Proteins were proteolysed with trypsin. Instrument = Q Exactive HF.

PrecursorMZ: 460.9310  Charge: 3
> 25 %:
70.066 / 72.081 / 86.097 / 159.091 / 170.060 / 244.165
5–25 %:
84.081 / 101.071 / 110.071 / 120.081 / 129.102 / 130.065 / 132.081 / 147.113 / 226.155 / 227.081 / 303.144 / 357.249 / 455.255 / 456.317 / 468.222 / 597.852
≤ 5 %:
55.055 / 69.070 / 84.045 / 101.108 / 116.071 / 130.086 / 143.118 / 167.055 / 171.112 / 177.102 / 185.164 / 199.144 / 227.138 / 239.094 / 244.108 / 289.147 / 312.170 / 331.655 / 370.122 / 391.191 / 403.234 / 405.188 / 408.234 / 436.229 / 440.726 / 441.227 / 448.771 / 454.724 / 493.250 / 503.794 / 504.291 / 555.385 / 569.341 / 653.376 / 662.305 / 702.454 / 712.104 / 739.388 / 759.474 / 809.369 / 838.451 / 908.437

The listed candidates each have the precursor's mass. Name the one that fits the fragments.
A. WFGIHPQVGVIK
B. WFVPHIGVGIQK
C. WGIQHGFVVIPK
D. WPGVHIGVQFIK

Pick C, WGIQHGFVVIPK.

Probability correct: 0.99
Interpreted peaks:
70.066  immonium P
72.081  immonium V
84.045  immonium Q-NH3
84.081  immonium K-NH3
86.097  immonium L/I
101.071  immonium Q
101.108  immonium K
110.071  immonium H
120.081  immonium F
129.102  y1-H2O
130.086  y1-NH3
143.118  internal GI-CO
147.113  y1
159.091  immonium W
171.112  internal GI
199.144  internal VV
226.155  y2-H2O
227.138  y2-NH3
244.108  b2
244.165  y2
303.144  b5-NH3++
331.655  b6-NH3++
357.249  y3
403.234  internal GFVV
405.188  b7-NH3++
436.229  internal GIQH
441.227  internal HGFV
448.771  y8++
454.724  b8-NH3++
455.255  precursor-NH3+++
456.317  y4
468.222  b4-NH3
504.291  y9-NH3++
555.385  y5
569.341  y10++
597.852  y11++
662.305  b6-NH3
702.454  y6
759.474  y7
809.369  b7-NH3
908.437  b8-NH3